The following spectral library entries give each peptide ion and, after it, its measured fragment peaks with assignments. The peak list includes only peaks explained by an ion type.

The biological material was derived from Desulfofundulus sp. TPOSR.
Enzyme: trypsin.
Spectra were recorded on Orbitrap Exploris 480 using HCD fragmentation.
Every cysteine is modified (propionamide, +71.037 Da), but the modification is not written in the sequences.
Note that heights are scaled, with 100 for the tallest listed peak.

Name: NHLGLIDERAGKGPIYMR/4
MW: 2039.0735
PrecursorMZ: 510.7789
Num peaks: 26
110.072 25 Imm-H
136.077 14 Imm-Y
175.120 19 y1
183.150 13 PI-28 internal
211.146 11 PI internal
235.083 30 b2-17
252.110 47 b2
306.163 9 y2
340.186 9 y5^2+
365.196 13 b3
422.215 9 b4
426.565 100 y11^3+
469.225 50 y3
506.521 13 p-17^4+
506.775 24 p-17^4+ 13C
535.298 12 b5
559.308 22 y15^3+
582.309 26 y4
597.002 9 y16^3+
597.338 18 y16^3+ 13C
639.341 21 y11^2+
696.858 45 y12^2+
736.383 17 y6
753.403 26 y13^2+
763.414 15 b7
838.463 23 y15^2+
Conf.: high

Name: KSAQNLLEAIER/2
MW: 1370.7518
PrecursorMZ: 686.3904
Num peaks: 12
101.072 29 Imm-Q
175.120 59 y1
488.290 26 y4
617.328 26 y5
677.382 32 p-18^2+
677.876 56 p-17^2+
730.412 52 y6
843.503 21 y7
957.542 62 y8
1085.598 33 y9
1156.639 41 y10
1243.675 100 y11
Conf.: high